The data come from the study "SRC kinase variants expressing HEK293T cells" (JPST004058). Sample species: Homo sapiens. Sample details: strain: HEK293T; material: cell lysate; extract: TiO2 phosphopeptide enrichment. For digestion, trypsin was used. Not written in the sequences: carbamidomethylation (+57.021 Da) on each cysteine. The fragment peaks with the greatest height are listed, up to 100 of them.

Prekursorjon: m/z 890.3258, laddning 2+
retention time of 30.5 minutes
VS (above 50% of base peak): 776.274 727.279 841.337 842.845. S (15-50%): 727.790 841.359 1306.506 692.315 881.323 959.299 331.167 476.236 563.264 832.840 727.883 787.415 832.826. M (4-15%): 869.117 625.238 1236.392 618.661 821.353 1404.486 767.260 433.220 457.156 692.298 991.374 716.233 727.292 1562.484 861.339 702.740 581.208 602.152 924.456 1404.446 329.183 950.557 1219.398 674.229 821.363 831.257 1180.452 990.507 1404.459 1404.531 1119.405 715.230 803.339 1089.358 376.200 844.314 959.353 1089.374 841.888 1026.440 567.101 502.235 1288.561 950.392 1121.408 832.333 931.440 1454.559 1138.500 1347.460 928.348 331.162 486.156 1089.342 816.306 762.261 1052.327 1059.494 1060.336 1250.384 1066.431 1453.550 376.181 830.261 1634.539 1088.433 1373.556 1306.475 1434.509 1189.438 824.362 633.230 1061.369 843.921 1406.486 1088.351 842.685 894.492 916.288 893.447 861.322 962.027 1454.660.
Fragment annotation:
m/z 476.236: y4
m/z 563.264: y5 +S
m/z 692.315: y6 +E
m/z 821.353: y7 +E
m/z 950.392: y8 +E
m/z 1180.452: y10 +DD
m/z 1347.460: y11 +S[+79.9663]
m/z 674.229: y11^2
m/z 1404.459: y12 +G
m/z 702.740: y12^2
m/z 776.274: y13^2 +F
m/z 832.826: y14^2 +L
m/z 376.181: b3 +DLF
m/z 715.230: b6 +GS[+79.9663]D
m/z 830.261: b7 +D
m/z 959.299: b8 +E
m/z 1088.351: b9 +E
m/z 1562.484: b13
m/z 329.183: y3-H2O
m/z 803.339: y7-H2O
m/z 625.238: y11-H3PO4^2
m/z 1306.506: y12-H3PO4
m/z 1453.550: y13-H3PO4
m/z 727.279: y13-H3PO4^2
m/z 767.260: y13-H2O^2
m/z 502.235: b5-H3PO4
m/z 861.322: b8-H3PO4
m/z 1119.405: b10-H3PO4
m/z 841.337: precursor-H3PO4^2
m/z 881.323: precursor-H2O^2
m/z 1454.559: y13-H3PO4 iso1
Sequence: DLFGS[+79.9663]DDEEESEEAK
ID confidence: secure
Could also be: nothing close
Modifications: phosphorylation on S5
Formula: C69H103N16O37P
Theoretical neutral mass: 1778.6408 Da
Backbone bonds with an ion: 12 of 14
From protein: Elongation factor 1-beta (EEF1B2, P24534)
Organism: Homo sapiens
Observed mass: 1778.637 Da
Peptide ends: one end was not made by the enzyme
Order taken from the database: A14-K15